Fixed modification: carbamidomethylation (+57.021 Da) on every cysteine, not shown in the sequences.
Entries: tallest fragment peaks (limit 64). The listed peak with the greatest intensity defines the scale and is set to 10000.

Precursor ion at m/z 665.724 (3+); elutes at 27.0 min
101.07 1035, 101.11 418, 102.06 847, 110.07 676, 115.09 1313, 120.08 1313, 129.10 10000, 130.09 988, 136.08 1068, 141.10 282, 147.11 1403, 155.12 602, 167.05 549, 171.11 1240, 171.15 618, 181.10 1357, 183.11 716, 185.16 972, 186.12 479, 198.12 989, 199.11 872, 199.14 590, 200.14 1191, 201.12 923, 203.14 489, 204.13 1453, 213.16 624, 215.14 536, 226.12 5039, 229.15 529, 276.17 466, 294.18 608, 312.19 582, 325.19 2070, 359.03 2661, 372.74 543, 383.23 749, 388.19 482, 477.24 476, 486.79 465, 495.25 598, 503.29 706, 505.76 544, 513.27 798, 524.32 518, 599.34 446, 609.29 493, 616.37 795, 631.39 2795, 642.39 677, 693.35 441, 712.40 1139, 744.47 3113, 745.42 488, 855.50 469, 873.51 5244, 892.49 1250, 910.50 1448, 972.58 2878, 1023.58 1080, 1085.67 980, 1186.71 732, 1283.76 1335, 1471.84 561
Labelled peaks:
147.11: y1 +K
204.13: y2 +G
631.39: y6
744.47: y7 +I
372.74: y7++
873.51: y8 +E
972.58: y9 +V
486.79: y9++
1085.67: y10 +L
1186.71: y11 +T
1283.76: y12 +P
642.39: y12++
1471.84: y14 +ST
599.34: y17+++ +PQV
200.14: b2 +KA
524.32: b5 +PQV
712.40: b7 +ST
910.50: b9 +PT
1023.58: b10 +L
129.10: y1-H2O
130.09: y1-NH3
186.12: y2-H2O
201.12: y4-NH3++
855.50: y8-H2O
183.11: b2-NH3
892.49: b9-H2O
503.29: b10-H2O++
101.11: a1
171.11: int. IG
181.10: int. TP-H2O
185.16: int. LV-CO
198.12: int. PQ-CO
199.11: int. TP
213.16: int. LV
215.14: int. TL
226.12: int. PQ
294.18: int. PTL-H2O
312.19: int. PTL
325.19: int. PQV
513.27: int. PQVST
101.07: immonium Q
102.06: immonium E
Match: KAPQVSTPTLVEIGRTLGK, confident
Molecular formula: C88H155N25O27 | Share of listed intensity explained: 79% | Bond coverage: 11 of 18 | Protein match: Albumin (ALB, P35747) | Position in protein: 437-455 | Precursor neutral mass: 1994.150 Da | Order not fixed by the main ion series: K1-A2, P3-V5, S6-T7, G14-L17

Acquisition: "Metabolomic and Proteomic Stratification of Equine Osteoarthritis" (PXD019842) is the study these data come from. Organism(s): Equus caballus. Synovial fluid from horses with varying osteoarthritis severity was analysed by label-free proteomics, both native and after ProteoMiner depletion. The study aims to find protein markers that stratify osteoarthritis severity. Sample conditions: material: synovial fluid; extract: ProteoMiner depleted. Proteolytic enzyme: trypsin. Recorded on Q Exactive.